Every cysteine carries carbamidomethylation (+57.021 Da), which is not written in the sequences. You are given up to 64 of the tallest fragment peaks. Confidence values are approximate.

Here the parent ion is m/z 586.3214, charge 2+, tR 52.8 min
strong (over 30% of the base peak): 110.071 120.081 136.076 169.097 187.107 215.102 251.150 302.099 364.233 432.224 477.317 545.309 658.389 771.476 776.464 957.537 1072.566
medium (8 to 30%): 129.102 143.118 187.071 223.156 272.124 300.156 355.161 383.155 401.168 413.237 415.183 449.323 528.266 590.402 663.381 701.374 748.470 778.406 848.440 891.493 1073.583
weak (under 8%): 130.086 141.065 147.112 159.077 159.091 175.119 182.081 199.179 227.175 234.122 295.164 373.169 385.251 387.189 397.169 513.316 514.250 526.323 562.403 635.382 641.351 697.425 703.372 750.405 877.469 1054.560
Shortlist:
#1 VDGEIILHLY | very high
PTMs: none
Formula: C55H86N12O16
Calculated mass: 1170.6285 Da
Mass error: -0.2 ppm
Residues the ladder does not order: none
What each peak is: H immonium 110.07, Y immonium 136.08, int. GE-CO 159.08, y1 182.08, int. GE 187.07, a2 187.11, int. II-CO 199.18, b2 215.10, int. LH-CO 223.16, int. II 227.18, int. LH 251.15, b3 272.12, y2 295.16, int. GEI 300.16, int. DGE 302.10, int. ILH 364.23, a4 373.17, b4-H2O 383.16, b4 401.17, int. GEII 413.24, int. DGEI 415.18, y3 432.22, int. IILH 477.32, b5 514.25, y4 545.31, y5 658.39, y6 771.48, b8 877.47, y8 957.54, y9-H2O 1054.56, y9 1072.57

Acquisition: Taxonomy: Homo sapiens. Fragment ions were generated by HCD.